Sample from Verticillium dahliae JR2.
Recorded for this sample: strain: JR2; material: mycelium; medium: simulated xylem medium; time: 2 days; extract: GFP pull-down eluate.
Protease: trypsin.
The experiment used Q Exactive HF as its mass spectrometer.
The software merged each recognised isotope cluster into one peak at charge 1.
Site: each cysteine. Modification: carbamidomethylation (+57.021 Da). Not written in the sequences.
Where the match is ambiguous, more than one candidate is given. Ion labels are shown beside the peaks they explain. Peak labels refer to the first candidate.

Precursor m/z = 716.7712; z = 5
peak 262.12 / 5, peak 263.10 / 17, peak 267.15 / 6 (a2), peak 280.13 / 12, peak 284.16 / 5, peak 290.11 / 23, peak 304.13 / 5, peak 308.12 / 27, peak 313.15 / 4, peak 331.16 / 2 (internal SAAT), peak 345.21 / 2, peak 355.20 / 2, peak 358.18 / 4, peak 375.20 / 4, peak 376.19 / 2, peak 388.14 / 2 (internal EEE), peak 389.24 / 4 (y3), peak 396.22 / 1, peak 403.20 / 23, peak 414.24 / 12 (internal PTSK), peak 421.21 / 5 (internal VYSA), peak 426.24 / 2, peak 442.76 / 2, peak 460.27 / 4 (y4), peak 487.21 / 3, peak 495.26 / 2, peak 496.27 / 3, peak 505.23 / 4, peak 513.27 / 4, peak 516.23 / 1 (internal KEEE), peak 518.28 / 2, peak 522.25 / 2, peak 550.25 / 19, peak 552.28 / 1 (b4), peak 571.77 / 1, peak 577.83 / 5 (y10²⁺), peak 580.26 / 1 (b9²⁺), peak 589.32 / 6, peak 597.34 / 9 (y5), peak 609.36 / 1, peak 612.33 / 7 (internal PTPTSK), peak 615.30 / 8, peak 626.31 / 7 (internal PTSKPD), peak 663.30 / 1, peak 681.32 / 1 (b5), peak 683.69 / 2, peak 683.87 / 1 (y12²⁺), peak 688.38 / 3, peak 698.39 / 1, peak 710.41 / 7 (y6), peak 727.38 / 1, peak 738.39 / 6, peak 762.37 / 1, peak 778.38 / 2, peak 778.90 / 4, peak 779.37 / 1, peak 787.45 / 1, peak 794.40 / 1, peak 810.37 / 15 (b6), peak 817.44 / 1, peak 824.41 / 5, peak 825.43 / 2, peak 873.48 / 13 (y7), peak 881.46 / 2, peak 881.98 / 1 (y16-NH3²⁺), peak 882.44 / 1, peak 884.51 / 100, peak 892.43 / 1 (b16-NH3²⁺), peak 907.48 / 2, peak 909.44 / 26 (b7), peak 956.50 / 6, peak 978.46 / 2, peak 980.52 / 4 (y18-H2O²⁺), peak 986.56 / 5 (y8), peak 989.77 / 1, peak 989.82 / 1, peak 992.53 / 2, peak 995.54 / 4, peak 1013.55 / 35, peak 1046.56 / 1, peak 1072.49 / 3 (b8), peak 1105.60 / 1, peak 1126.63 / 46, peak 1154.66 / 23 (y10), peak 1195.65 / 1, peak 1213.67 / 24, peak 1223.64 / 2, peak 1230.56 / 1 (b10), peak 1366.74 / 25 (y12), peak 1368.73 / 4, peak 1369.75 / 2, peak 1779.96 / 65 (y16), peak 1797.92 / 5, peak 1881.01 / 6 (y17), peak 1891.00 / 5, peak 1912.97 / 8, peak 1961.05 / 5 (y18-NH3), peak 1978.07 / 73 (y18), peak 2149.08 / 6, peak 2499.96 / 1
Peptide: FFKEEEVYSAATSLPTPTSKPDPAIYLHALEK (confident)
Theoretical neutral mass: 3578.8185 Da
Precursor error: +0.3 ppm
Bond coverage: 18 of 31
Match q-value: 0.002
Taxon: Verticillium dahliae
Residues the ladder does not order: F1-E4, A11-L14, P17-K20, P21-D22, P23-A24, L30-K32